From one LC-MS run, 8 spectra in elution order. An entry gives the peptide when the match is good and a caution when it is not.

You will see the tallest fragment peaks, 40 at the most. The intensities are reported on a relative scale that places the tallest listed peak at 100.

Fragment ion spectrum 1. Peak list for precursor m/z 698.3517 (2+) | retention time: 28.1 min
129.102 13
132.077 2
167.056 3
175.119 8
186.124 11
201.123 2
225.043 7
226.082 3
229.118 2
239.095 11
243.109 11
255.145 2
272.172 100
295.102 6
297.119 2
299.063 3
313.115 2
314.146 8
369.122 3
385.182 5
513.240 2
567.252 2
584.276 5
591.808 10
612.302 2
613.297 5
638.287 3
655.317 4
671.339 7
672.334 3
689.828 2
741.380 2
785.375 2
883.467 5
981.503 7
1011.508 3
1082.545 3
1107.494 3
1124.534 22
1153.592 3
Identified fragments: [(175.119, "y1"), (272.172, "y2"), (613.297, "y5"), (741.380, "y6"), (883.467, "y8"), (1011.508, "y9"), (1082.545, "y10"), (1153.592, "y11"), (243.109, "b2"), (314.146, "b3"), (385.182, "b4"), (513.240, "b5"), (584.276, "b6"), (655.317, "b7"), (1124.534, "b11"), (255.145, "y2-NH3"), (226.082, "b2-NH3"), (297.119, "b3-NH3"), (567.252, "b6-NH3"), (638.287, "b7-NH3"), (1107.494, "b11-NH3"), (689.828, "precursor-NH3 2+")]
Hits:
- NQAAQAAKPEDPR (prob. 99%)

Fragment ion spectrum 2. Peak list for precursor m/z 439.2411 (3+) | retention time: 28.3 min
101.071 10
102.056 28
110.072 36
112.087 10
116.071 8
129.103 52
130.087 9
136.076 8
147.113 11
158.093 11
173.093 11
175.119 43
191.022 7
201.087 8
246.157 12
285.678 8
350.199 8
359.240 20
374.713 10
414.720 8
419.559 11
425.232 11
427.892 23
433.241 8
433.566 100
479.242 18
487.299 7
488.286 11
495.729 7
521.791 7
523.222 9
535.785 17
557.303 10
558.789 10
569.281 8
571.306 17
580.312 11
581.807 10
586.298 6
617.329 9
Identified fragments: [(175.119, "y1"), (488.286, "y4"), (617.329, "y5"), (580.312, "y10 2+"), (285.678, "b5 2+"), (350.199, "b6 2+"), (414.720, "b7 2+"), (571.306, "b10 2+"), (158.093, "y1-NH3"), (433.241, "precursor-H2O 3+"), (433.566, "precursor-NH3 3+"), (101.071, "imm. Q"), (102.056, "imm. E"), (112.087, "imm. R-NH3")]
Hits:
- RQVSVEEAKNR (prob. 35%)

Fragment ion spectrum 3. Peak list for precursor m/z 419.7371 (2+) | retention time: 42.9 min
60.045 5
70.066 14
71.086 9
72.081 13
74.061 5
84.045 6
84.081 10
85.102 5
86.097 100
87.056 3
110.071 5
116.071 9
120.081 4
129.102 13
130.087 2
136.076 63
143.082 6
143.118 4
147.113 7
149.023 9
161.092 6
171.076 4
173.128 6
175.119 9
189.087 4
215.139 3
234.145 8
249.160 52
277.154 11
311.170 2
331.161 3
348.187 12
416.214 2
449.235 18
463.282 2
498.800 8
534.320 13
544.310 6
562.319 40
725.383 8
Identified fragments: [(147.113, "y1"), (234.145, "y2"), (348.187, "y3"), (449.235, "y4"), (562.319, "y5"), (725.383, "y6"), (277.154, "b2"), (129.102, "y1-H2O"), (130.087, "y1-NH3"), (331.161, "y3-NH3"), (544.310, "y5-H2O"), (249.160, "a2"), (215.139, "internal LT"), (416.214, "internal LTNS"), (60.045, "imm. S"), (74.061, "imm. T"), (84.081, "imm. K-NH3"), (86.097, "imm. L/I"), (87.056, "imm. N"), (136.076, "imm. Y")]
Hits:
- LYLTNSK (prob. 99%)

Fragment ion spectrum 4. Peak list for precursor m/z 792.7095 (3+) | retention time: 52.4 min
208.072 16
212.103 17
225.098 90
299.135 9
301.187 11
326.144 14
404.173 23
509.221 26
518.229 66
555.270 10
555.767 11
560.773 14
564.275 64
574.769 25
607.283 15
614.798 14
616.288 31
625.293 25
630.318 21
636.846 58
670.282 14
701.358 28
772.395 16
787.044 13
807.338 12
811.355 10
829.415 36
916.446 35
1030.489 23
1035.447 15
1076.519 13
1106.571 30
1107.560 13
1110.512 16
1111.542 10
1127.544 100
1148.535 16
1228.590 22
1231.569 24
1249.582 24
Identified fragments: [(301.187, "y3"), (630.318, "y7"), (701.358, "y8"), (772.395, "y9"), (829.415, "y10"), (916.446, "y11"), (1030.489, "y12"), (1127.544, "y13"), (564.275, "y13 2+"), (1228.590, "y14"), (614.798, "y14 2+"), (1076.519, "y23 2+"), (225.098, "b2"), (326.144, "b3"), (670.282, "b7"), (807.338, "b8"), (404.173, "b8 2+"), (1035.447, "b10"), (518.229, "b10 2+"), (1148.535, "b11"), (574.769, "b11 2+"), (1249.582, "b12"), (625.293, "b12 2+"), (1110.512, "y13-NH3"), (555.270, "y13-H2O 2+"), (555.767, "y13-NH3 2+"), (509.221, "b10-H2O 2+"), (1231.569, "b12-H2O"), (616.288, "b12-H2O 2+"), (212.103, "internal PN"), (299.135, "internal PNS")]
Hits:
- SHTSEGAHLDITPNSGAAGNSAGPK (prob. 99%)

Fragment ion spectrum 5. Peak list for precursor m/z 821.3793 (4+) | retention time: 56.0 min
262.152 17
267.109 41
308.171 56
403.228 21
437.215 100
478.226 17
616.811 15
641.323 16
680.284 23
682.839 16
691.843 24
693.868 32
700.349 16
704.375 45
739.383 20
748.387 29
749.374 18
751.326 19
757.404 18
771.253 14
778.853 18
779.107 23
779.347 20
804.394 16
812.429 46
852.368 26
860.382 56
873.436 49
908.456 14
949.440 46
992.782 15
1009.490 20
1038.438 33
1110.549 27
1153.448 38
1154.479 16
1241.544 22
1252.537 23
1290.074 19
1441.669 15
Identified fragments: [(262.152, "y2"), (478.226, "y4"), (680.284, "y6"), (751.326, "y7"), (852.368, "y8"), (1038.438, "y10"), (1153.448, "y11"), (1252.537, "y12"), (1241.544, "y23 2+"), (1290.074, "y24 2+"), (860.382, "y24 3+"), (949.440, "y27 3+"), (778.853, "y29 4+"), (308.171, "b3"), (437.215, "b4"), (704.375, "b7"), (700.349, "b13 2+"), (691.843, "b13-NH3 2+"), (267.109, "internal HE"), (779.107, "y29 4+ isotope")]
Hits:
- VAHEPVAPPEDKESESEAKVDGETASDSESR (prob. 90%)

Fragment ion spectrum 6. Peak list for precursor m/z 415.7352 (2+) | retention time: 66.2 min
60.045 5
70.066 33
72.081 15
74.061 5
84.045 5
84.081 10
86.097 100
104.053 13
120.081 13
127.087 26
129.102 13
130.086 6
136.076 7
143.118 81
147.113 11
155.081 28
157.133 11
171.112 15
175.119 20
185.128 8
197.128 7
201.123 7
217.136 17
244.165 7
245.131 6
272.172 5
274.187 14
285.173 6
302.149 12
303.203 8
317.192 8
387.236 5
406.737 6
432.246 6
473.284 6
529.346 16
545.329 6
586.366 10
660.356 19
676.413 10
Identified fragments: [(147.113, "y1"), (303.203, "y3"), (432.246, "y4"), (545.329, "y5"), (660.356, "y6"), (171.112, "b2"), (129.102, "y1-H2O"), (130.086, "y1-NH3"), (143.118, "a2"), (72.081, "imm. V"), (84.045, "imm. E-H2O"), (84.081, "imm. K-NH3"), (86.097, "imm. L/I")]
Hits:
- GLDIEGVK (prob. 99%)

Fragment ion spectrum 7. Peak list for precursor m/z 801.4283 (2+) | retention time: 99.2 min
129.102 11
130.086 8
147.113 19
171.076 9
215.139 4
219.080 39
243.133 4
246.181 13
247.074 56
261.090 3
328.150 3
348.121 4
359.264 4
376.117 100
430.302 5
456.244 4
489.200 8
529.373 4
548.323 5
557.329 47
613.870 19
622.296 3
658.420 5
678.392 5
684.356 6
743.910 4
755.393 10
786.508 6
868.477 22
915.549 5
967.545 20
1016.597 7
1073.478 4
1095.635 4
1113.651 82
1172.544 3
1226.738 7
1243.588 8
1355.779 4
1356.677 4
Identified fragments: [(147.113, "y1"), (246.181, "y2"), (359.264, "y3"), (430.302, "y4"), (529.373, "y5"), (786.508, "y7"), (915.549, "y8"), (1016.597, "y9"), (1113.651, "y10"), (557.329, "y10 2+"), (1226.738, "y11"), (613.870, "y11 2+"), (1355.779, "y12"), (678.392, "y12 2+"), (743.910, "y13 2+"), (247.074, "b2"), (376.117, "b3"), (489.200, "b4"), (1073.478, "b9"), (1172.544, "b10"), (1243.588, "b11"), (622.296, "b11 2+"), (1356.677, "b12"), (129.102, "y1-H2O"), (130.086, "y1-NH3"), (1095.635, "y10-H2O"), (548.323, "y10-H2O 2+"), (219.080, "a2"), (348.121, "a3"), (215.139, "internal EL-CO"), (243.133, "internal EL"), (261.090, "internal ME"), (328.150, "internal PTE"), (456.244, "internal PTEK"), (684.356, "internal PTEKEV")]
Hits:
- DMELPTEKEVALVK (prob. 99%)

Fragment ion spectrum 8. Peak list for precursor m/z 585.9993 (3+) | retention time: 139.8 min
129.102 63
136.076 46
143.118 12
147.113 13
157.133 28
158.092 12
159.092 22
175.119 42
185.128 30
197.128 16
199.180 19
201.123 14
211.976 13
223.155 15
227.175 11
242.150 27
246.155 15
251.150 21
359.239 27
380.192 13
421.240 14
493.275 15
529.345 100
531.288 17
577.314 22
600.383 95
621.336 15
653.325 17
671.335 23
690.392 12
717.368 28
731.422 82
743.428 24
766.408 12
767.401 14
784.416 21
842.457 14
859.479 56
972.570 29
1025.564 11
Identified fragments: [(175.119, "y1"), (246.155, "y2"), (359.239, "y3"), (529.345, "y5"), (600.383, "y6"), (731.422, "y7"), (859.479, "y8"), (972.570, "y9"), (185.128, "b2"), (671.335, "b7"), (784.416, "b8"), (1025.564, "b10"), (158.092, "y1-NH3"), (842.457, "y8-NH3"), (653.325, "b7-H2O"), (766.408, "b8-H2O"), (767.401, "b8-NH3"), (157.133, "a2"), (199.180, "internal LL-CO"), (201.123, "internal SL"), (227.175, "internal LL"), (242.150, "internal LQ")]
Hits:
- IAEGVNSLLQMAGLLAR (prob. 99%)

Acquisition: Organisms in this study: Homo sapiens and Mus musculus. The proteins underwent trypsin digestion. Acquisition was done on Q Exactive.